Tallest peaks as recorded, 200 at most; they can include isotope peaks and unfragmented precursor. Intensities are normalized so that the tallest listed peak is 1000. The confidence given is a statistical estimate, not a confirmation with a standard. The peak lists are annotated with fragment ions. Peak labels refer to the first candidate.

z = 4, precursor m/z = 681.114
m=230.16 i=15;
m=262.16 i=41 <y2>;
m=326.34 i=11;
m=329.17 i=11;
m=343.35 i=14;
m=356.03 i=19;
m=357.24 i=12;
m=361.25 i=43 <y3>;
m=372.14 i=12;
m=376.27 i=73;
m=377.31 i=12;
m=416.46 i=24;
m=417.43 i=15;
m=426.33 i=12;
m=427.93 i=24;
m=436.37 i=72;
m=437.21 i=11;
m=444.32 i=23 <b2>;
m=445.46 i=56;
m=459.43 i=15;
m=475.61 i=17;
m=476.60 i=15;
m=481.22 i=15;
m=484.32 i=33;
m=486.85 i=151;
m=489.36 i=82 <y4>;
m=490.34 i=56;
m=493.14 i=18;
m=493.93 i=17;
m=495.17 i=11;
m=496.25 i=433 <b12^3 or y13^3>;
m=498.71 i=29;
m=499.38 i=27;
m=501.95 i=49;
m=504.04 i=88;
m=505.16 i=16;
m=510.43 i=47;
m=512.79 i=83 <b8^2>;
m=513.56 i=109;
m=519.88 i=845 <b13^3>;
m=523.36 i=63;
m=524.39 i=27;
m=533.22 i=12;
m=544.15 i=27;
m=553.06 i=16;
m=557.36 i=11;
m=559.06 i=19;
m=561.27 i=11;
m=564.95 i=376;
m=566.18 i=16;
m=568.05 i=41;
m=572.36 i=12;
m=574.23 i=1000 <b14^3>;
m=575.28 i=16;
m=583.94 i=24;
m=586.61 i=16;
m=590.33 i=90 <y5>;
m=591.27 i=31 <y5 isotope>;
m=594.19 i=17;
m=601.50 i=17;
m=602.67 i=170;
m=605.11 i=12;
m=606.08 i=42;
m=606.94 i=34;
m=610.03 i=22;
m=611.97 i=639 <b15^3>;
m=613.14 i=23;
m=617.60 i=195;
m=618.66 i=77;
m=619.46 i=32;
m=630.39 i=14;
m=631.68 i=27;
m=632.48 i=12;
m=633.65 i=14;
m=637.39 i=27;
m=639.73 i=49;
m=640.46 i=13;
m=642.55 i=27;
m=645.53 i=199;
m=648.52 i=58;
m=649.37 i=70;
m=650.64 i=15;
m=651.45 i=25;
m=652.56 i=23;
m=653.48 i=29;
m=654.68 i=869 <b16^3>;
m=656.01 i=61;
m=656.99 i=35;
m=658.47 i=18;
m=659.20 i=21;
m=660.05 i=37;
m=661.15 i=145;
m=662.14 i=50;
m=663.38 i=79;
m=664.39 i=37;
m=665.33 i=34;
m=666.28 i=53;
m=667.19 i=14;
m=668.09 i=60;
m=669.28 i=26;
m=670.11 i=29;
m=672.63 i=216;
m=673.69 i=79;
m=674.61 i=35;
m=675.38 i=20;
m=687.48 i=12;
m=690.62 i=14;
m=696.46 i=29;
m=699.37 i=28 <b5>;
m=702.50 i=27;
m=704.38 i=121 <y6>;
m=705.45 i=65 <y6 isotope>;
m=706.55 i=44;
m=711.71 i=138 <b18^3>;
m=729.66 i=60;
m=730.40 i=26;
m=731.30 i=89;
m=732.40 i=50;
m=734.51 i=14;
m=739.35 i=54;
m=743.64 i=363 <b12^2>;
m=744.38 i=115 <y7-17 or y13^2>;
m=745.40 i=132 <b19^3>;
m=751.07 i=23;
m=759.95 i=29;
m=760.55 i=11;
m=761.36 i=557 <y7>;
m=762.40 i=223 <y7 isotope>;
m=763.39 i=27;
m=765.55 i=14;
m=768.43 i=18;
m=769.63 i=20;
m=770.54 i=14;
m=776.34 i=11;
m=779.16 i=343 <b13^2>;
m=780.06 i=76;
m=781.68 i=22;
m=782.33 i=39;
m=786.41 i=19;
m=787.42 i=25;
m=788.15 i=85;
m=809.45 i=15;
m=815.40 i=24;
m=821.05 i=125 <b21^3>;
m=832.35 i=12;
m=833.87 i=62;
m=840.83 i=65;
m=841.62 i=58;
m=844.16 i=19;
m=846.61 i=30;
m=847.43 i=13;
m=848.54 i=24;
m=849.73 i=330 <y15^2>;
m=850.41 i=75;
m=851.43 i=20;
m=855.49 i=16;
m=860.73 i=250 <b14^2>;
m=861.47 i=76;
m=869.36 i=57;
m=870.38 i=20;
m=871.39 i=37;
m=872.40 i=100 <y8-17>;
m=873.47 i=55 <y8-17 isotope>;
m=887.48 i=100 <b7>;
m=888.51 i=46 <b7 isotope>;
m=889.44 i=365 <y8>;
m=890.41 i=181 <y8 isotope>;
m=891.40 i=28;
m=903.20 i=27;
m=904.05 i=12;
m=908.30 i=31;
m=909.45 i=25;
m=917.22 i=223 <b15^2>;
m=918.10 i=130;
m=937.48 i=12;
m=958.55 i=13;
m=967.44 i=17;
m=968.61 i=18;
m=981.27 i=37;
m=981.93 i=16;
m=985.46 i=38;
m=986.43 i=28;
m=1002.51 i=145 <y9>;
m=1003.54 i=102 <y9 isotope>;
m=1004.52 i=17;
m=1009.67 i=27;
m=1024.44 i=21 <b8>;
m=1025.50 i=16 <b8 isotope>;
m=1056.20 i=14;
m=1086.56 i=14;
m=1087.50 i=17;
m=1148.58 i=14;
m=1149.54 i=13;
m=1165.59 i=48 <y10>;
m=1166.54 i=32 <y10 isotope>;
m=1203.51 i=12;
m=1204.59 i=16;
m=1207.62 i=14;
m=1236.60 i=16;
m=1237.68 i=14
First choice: (+229.16)-LTPASSTHPNLHAYLQGNTQVSR
Est. probability: 98%
PTMs: a TMT 6/10/11-plex tag on the N-terminus
Calculated mass: 2720.4197 Da
Cleavages seen: 14 of 22
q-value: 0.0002
Protein: Exopolyphosphatase PRUNE1 (PRUNE1, Q86TP1)
Residues: 326-348
Protein's organism: Homo sapiens
Precursor neutral mass: 2720.427 Da
Order not shown by the fragments: L1-T2, P3-S5, S6-T7, P9-H12, S22-R23

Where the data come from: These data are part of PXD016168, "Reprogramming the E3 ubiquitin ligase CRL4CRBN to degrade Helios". The sample under study is from Homo sapiens. Enzyme: trypsin. Tandem mass spectra were obtained on Orbitrap Fusion Lumos by means of CID fragmentation. Fragment masses are of low resolution, good to about 0.5 m/z.